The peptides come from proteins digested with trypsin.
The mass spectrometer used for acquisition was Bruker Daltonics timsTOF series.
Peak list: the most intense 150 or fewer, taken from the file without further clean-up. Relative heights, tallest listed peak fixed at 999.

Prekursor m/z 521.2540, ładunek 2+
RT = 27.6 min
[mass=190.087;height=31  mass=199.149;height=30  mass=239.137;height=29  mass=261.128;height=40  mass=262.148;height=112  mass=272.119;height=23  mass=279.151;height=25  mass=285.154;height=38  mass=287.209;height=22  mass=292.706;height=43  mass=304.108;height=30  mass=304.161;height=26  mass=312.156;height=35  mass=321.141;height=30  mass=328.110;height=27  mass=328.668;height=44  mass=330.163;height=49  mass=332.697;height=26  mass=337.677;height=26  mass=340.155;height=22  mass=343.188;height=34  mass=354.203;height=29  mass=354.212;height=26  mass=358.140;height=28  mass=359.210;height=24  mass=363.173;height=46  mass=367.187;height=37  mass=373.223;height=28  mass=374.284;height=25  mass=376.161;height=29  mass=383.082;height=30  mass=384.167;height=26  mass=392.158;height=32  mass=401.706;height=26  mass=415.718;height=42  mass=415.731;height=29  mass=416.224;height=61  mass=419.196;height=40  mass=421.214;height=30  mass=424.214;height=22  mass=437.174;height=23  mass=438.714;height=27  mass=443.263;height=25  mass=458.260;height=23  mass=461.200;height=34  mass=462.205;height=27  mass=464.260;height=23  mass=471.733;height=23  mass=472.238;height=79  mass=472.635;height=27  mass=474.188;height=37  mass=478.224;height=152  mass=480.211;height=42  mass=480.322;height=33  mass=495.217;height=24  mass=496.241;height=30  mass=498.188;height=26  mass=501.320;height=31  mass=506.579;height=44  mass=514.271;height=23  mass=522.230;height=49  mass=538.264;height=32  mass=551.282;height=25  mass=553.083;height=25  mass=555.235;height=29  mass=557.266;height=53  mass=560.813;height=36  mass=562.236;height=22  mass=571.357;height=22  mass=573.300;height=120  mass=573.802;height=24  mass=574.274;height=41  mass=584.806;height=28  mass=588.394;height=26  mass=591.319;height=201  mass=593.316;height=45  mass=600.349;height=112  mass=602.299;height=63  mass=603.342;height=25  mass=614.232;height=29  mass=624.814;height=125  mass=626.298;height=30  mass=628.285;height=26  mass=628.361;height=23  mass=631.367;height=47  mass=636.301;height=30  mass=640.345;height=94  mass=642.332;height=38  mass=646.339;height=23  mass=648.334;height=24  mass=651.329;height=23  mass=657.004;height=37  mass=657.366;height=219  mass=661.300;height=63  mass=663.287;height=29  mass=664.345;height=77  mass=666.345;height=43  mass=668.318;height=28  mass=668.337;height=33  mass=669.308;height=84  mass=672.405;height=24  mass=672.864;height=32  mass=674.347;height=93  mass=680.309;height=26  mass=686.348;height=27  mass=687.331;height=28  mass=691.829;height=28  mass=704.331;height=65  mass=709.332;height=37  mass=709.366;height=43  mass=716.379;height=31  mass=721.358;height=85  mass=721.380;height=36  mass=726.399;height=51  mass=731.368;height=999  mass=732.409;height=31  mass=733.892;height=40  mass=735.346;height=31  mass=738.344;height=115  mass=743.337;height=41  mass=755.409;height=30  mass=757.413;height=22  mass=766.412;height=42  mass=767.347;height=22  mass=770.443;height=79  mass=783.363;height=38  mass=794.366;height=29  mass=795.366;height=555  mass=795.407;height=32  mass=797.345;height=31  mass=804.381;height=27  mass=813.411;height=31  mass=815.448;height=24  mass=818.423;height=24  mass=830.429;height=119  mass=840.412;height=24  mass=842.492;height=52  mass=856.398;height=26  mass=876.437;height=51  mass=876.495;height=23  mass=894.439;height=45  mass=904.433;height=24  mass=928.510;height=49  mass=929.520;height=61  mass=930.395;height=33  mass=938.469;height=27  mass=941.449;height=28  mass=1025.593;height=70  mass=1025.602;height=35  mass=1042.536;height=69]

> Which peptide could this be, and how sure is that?
FVGM[Oxidation]LTDSR [0.99]

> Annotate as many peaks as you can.
262.148 y2; 478.224 y4; 591.319 y5; 738.344 y6; 795.366 y7; 894.439 y8; 304.161 b3; 461.200 y4-17; 573.300 y5-18; 574.274 y5-17; 674.347 y6-64; 731.368 y7-64; 876.437 y8-18; 438.714 y8-18^2; 312.156 internal LTD-18; 330.163 internal LTD; 419.196 internal GM[Oxidation]LT

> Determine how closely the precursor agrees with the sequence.
By calculation the m/z is 521.2553, which means an error of -2.5 ppm.

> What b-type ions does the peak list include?
b3.